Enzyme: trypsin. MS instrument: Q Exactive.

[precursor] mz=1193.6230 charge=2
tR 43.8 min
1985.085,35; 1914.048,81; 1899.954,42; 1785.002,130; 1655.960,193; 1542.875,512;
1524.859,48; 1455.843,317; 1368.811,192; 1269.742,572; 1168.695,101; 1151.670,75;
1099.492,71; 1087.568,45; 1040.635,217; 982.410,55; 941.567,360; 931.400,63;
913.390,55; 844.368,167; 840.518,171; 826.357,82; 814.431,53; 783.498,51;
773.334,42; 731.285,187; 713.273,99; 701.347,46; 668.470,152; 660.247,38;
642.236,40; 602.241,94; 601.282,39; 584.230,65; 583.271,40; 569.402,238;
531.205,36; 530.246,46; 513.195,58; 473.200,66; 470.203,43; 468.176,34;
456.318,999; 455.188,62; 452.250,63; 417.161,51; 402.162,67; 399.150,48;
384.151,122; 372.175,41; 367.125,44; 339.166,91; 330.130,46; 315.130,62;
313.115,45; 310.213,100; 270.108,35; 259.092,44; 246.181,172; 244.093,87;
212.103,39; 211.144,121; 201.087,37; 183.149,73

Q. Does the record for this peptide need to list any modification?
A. No, nothing to report.

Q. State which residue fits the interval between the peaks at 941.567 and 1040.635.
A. The gap comes to 99.068. The residue that fits is valine (V), residue mass 99.068.

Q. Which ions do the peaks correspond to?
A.
mz,ion
246.181,y2 +VK
456.318,y4 +PI
569.402,y5 +L
668.470,y6 +V
783.498,y7 +D
840.518,y8 +G
941.567,y9 +T
1040.635,y10 +V
1168.695,y11 +Q
1269.742,y12 +T
1368.811,y13 +V
1455.843,y14 +S
1542.875,y15 +S
1655.960,y16 +L
1785.002,y17 +E
1914.048,y18 +E
1985.085,y19 +A
244.093,b3 +AGD
315.130,b4 +A
402.162,b5 +S
473.200,b6 +A
602.241,b7 +E
731.285,b8 +E
844.368,b9 +L
931.400,b10 +S
1151.670,y11-NH3
1524.859,y15-H2O
384.151,b5-H2O
455.188,b6-H2O
584.230,b7-H2O
713.273,b8-H2O
826.357,b9-H2O
913.390,b10-H2O
1099.492,b12-H2O
183.149,internal LP-CO
201.087,internal AE
211.144,internal LP
259.092,internal EE
310.213,internal VLP
330.130,internal AEE
372.175,internal EEL
417.161,internal SAEE

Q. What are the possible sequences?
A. AGDASAEELSSVTQVTGDVLPIVK
Probability correct: 99%

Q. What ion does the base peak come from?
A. mz=456.318; ion=y4; description=the last 4 residues (PIVK), charge 1+

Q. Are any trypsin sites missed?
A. None were missed.